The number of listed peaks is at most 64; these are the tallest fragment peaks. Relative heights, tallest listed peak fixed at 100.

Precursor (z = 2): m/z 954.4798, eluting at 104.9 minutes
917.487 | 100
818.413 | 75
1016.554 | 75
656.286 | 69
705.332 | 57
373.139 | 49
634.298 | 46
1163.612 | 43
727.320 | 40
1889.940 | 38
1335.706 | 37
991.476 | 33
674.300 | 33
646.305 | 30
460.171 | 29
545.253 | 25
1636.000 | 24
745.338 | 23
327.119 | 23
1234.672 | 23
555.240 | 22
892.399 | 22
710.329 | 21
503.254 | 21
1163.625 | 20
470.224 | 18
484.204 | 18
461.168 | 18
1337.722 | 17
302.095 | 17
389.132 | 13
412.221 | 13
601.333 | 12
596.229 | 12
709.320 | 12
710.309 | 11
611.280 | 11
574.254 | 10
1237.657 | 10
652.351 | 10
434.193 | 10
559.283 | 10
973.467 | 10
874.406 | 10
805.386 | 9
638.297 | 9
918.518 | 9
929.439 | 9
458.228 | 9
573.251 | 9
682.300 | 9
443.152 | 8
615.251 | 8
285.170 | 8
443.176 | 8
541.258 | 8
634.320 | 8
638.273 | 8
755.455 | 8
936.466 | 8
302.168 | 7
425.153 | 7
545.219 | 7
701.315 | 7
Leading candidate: DADASLTAFVVIAMQEAR
Certainty: 99%
Modifications: none; Precursor mass error: -0.4 ppm; Matched intensity: 63%; Backbone bonds with an ion: 12 of 17; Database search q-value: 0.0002; Neutral mass: 1906.945 Da; Residues whose order the peaks leave open: D1-D3, Q15-R18
Peak identities: 302.095 is b3+ | 373.139 is b4+ | 460.171 is b5+ | 503.254 is y4+ | 545.253 is a6+ | 555.240 is b6-H2O+ | 573.251 is b6+ | 634.298 is y5+ | 646.305 is a7+ | 656.286 is b7-H2O+ | 674.300 is b7+ | 705.332 is y6+ | 727.320 is b8-H2O+ | 745.338 is b8+ | 818.413 is y7+ | 874.406 is b9-H2O+ | 892.399 is b9+ | 917.487 is y8+ | 973.467 is b10-H2O+ | 991.476 is b10+ | 1016.554 is y9+ | 1163.625 is y10+ | 1234.672 is y11+ | 1335.706 is y12+

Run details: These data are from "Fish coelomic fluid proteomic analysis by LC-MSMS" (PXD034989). Protein cleavage by trypsin. Run on timsTOF Pro.